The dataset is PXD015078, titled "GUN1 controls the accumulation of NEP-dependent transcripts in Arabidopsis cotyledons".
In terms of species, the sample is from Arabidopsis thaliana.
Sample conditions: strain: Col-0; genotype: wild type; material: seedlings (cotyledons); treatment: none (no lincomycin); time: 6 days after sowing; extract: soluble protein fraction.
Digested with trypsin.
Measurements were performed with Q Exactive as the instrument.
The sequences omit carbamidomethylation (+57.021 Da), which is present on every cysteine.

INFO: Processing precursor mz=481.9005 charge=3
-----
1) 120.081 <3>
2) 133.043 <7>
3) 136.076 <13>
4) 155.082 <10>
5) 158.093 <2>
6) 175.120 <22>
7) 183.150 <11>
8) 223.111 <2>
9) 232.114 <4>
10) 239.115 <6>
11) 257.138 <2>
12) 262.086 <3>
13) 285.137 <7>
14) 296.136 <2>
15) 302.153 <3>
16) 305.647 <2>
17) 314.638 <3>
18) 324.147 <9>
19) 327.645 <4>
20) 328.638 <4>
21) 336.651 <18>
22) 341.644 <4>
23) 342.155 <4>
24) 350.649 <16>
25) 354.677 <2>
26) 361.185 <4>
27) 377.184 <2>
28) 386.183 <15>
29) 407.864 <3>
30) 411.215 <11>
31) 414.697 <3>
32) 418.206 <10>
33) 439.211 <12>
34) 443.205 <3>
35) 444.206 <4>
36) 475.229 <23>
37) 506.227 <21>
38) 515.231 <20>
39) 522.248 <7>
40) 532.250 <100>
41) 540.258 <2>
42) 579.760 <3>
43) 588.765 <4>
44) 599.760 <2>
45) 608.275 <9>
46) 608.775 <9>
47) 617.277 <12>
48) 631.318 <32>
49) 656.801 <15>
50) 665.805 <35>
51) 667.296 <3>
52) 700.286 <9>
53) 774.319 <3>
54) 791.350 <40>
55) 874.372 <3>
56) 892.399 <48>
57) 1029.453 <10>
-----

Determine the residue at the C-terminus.
Arginine (R).

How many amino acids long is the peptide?
Number of residues: 14.

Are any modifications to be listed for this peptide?
No.

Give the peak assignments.
120.081: imm. F
133.043: imm. C(cam)
155.082: int PG
158.093: y1-NH3
175.120: y1
183.150: a2
239.115: int HT
262.086: int TC
285.137: int FH
302.153: int PGF
342.155: int GFH
361.185: y3
386.183: int FHT
418.206: y4
439.211: int PGFH
443.205: int GFHT
444.206: y13^3
475.229: y5
506.227: y10-H2O^2
515.231: y10^2
532.250: y6
540.258: int PGFHT
579.760: y11-H2O^2
588.765: y11^2
608.275: y12-H2O^2
608.775: y12-H2O^2 isotope
617.277: y12^2
631.318: y7
656.801: y13-H2O^2
665.805: y13^2
700.286: int PGFHTC
774.319: y8-NH3
791.350: y8
892.399: y9
1029.453: y10

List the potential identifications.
{"LPGFHTCVGGGGER": "99%"}